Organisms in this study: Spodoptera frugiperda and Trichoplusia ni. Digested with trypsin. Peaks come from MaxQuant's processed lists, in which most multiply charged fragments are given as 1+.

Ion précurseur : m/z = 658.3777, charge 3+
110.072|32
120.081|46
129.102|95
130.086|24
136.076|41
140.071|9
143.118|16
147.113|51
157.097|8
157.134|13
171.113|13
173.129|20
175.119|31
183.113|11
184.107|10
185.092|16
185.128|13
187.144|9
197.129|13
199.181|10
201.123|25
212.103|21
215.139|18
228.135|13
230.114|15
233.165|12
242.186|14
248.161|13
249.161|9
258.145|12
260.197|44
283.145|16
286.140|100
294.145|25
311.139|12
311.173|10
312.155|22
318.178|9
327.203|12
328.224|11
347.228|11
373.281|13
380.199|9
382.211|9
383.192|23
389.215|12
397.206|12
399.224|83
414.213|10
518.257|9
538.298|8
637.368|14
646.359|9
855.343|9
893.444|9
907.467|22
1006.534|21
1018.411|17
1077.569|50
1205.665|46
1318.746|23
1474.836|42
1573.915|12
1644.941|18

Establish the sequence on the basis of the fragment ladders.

The precursor appears at m/z 658.3777 with charge 3+; its neutral mass is 1972.111 Da.

y ions: C-terminus first, starting mass water plus a proton (19.018):
y1 147.113: +128.095 = K
y? 318.178: +171.065 = a mass that would fit G + N
y? 389.215: +71.037 = A
y? 518.257: +129.042 = E
y? 646.359: +128.102 = K
y? 907.467: +261.108 = a mass that would fit F + N
y? 1006.534: +99.067 = V
y? 1077.569: +71.035 = A
y? 1205.665: +128.096 = K
y? 1318.746: +113.081 = L/I
y? 1474.836: +156.090 = a mass that would fit R, or G + V
y? 1573.915: +99.079 = V
y? 1644.941: +71.026 = A
From the end of the y ladder to the whole peptide (MH+): 328.18 = a gap, left open

From these steps alone: [328.18 Da]AV[156.090 Da]LKAV[261.108 Da]KEA[171.065 Da]K. L stands for leucine or isoleucine, which have the same mass.

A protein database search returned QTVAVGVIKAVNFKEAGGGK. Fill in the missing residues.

QTV accounts for the 328.18 gap (calc. 328.175).
GV accounts for the 156.090 gap (calc. 156.090).
NF accounts for the 261.108 gap (calc. 261.111).
GGG accounts for the 171.065 gap (calc. 171.064).
Total: 1972.111 Da calculated, 1972.111 Da from the precursor.

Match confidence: 99%
Annotation: 147.113 = y1, 318.178 = y4, 389.215 = y5, 518.257 = y6, 646.359 = y7, 907.467 = y9, 1006.534 = y10, 1077.569 = y11, 1205.665 = y12, 1318.746 = y13, 1474.836 = y15, 1573.915 = y16, 1644.941 = y17, 230.114 = b2, 129.102 = y1-H2O, 130.086 = y1-NH3, 212.103 = b2-H2O, 311.173 = b3-H2O, 312.155 = b3-NH3, 382.211 = b4-H2O, 383.192 = b4-NH3, 538.298 = b6-H2O, 637.368 = b7-H2O, 228.135 = internal-AVG, 327.203 = internal-VAVG, 120.081 = immonium F